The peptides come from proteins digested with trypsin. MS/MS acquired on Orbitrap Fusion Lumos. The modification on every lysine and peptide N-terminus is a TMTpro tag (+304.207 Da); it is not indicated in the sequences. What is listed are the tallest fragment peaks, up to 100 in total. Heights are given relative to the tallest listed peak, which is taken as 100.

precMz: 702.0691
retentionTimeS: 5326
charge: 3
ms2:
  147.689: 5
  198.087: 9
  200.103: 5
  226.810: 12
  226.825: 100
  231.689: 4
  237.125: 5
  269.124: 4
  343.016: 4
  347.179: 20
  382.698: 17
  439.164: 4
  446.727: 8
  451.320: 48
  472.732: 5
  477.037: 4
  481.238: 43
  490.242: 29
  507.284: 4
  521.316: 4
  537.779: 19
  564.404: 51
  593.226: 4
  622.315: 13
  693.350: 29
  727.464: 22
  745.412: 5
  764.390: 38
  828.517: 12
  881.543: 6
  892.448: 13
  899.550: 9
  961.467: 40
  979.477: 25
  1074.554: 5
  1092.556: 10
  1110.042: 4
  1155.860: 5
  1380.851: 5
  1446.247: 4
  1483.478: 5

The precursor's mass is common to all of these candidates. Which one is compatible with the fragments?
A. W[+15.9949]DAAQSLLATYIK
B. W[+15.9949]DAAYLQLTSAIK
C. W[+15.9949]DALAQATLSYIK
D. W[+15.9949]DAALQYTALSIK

Best fit: A
Matches (b and y ions) = 12 for A, 6 for B, 6 for C and 6 for D.

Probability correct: 0.90
Peak assignments:
- 200.103: internal AQ
- 451.320: y1
- 507.284: b1
- 564.404: y2
- 622.315: b2
- 693.350: b3
- 727.464: y3
- 764.390: b4
- 828.517: y4
- 881.543: y5-H2O
- 892.448: b5
- 899.550: y5
- 961.467: b6-H2O
- 979.477: b6
- 1074.554: b7-H2O
- 1092.556: b7